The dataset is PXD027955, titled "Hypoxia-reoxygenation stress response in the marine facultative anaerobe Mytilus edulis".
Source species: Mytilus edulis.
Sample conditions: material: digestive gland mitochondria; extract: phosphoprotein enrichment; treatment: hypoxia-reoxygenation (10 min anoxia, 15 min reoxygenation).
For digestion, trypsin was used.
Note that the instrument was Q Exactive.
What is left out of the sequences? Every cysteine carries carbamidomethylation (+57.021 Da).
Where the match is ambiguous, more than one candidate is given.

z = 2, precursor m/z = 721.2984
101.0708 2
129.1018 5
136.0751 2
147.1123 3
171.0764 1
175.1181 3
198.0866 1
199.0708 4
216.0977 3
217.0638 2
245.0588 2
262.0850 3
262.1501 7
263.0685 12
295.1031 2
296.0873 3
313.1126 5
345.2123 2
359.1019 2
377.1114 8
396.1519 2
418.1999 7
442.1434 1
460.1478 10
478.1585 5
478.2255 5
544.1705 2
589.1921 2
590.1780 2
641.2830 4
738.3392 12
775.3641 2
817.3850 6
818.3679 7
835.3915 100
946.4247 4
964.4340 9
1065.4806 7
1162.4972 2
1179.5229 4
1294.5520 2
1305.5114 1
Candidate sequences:
- M[+15.9949]DNTEPPYSESR | almost certain
PTMs: oxidation on M1; Calculated mass: 1440.5827 Da; Error: -0.3 ppm; Matched intensity: 89%; Order not shown by the fragments: S9-E10
Fragment matches: 136.0751 is Y immonium, 175.1181 is y1, 198.0866 is internal NT-H2O, 199.0708 is b2-CH4SO, 216.0977 is internal NT, 245.0588 is b2-H2O, 262.1501 is y2, 263.0685 is b2, 313.1126 is b3-CH4SO, 359.1019 is b3-H2O, 377.1114 is b3, 418.1999 is y7^2, 460.1478 is b4-H2O, 478.1585 is b4, 478.2255 is y4, 589.1921 is b5-H2O, 590.1780 is b5-NH3, 641.2830 is y5, 738.3392 is y6, 817.3850 is y7-H2O, 818.3679 is y7-NH3, 835.3915 is y7, 946.4247 is y8-H2O, 964.4340 is y8, 1065.4806 is y9, 1162.4972 is y10-NH3, 1179.5229 is y10, 1294.5520 is y11